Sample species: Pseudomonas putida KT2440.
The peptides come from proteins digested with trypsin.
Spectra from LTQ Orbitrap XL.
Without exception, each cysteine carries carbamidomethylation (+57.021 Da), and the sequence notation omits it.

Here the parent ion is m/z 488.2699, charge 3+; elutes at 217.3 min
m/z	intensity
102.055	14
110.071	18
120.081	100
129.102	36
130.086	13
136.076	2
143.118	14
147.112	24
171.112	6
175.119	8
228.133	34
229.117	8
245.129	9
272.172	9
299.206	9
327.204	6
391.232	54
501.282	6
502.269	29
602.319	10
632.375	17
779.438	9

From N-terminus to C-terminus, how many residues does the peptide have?
13 residues.

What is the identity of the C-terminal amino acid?
Lysine, symbol K.

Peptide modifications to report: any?
No, none to report.

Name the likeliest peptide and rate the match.
VAGVLDEFIQPFK
Conf.: confident, 99%

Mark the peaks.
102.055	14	Imm-E
110.071	18	unassigned
120.081	100	Imm-F
129.102	36	y(1)-H2O
130.086	13	y(1)-NH3
136.076	2	unassigned
143.118	14	a(2)
147.112	24	y(1)
171.112	6	b(2)
175.119	8	unassigned
228.133	34	b(3)
229.117	8	internal LD
245.129	9	internal PF
272.172	9	unassigned
299.206	9	a(4)
327.204	6	b(4)
391.232	54	y(3)
501.282	6	y(4)-H2O
502.269	29	y(4)-NH3
602.319	10	unassigned
632.375	17	y(5)
779.438	9	y(6)

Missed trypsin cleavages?
Missed sites: 0.